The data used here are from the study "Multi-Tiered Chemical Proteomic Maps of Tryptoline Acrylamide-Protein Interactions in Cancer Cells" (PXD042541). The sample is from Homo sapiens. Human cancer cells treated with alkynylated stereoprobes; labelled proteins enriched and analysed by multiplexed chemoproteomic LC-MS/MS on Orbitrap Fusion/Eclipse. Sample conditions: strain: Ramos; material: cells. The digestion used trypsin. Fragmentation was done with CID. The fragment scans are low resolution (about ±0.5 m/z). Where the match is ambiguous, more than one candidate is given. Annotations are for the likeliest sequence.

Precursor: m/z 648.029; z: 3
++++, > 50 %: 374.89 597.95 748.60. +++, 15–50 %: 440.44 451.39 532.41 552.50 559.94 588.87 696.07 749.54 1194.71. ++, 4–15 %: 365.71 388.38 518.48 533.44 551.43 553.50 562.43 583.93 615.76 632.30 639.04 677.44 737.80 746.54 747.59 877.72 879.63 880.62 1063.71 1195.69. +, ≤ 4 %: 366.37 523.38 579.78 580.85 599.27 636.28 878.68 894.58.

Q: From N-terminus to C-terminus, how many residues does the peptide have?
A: Number of residues: 11.

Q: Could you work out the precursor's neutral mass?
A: Computed: 1941.065 Da. Method: (m/z − 1.00728) × 3.

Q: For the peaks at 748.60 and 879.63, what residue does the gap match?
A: For a gap of 131.03, the match is methionine (M), with residue mass 131.04.

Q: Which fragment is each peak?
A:
374.89,b4 2+ or y4 2+
440.44,y5 2+
451.39,y1
523.38,b6-H2O 2+
532.41,b6 2+
552.50,y2
553.50,y2 isotope
588.87,b7-H2O 2+ or y7-H2O 2+
597.95,y7 2+ or b7 2+
696.07,b9 2+
746.54,b10 2+
748.60,y4
749.54,y4 isotope
877.72,b5
878.68,b5 isotope
879.63,y5
880.62,y5 isotope
1063.71,b6
1194.71,b7 or y7

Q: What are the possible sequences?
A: AEDK[TMTpro]EWMPVTK[TMTpro]
Confidence: 99%

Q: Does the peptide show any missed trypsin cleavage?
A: 1 missed: after K4.

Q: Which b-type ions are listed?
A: b5, b6, b9 and b10.

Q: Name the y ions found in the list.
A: y1, y2, y4 and y5.

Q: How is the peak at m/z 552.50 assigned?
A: The signal at m/z 552.50 corresponds to y2, namely the last 2 residues (TK), charge 1+.